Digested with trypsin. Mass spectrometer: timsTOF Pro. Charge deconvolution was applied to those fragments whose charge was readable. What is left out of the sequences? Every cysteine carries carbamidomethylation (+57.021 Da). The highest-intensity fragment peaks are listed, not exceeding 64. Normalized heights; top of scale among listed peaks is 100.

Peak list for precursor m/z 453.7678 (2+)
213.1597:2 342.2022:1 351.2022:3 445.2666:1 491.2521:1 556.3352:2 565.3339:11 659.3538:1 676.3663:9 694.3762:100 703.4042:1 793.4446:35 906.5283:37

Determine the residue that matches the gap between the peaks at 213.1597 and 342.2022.
The interval measures 129.0425 and matches glutamate (E), residue mass 129.0426.

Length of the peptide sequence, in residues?
A total of 7 residues.

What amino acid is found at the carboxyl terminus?
Lysine, i.e. K.

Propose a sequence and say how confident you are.
- LVEK[hydroxyisobutyryl]FGK 0.90

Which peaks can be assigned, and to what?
{"213.1597": "b2", "342.2022": "b3", "351.2022": "y3", "491.2521": "int(EK[hydroxyisobutyryl]F)", "556.3352": "b4", "565.3339": "y4", "676.3663": "y5-H2O", "694.3762": "y5", "703.4042": "b5", "793.4446": "y6", "906.5283": "prec"}

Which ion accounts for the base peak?
The ion y5 gives the peak at m/z 694.3762; it corresponds to the last 5 residues (EKFGK), charge 1+.

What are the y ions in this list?
y3, y4, y5 and y6.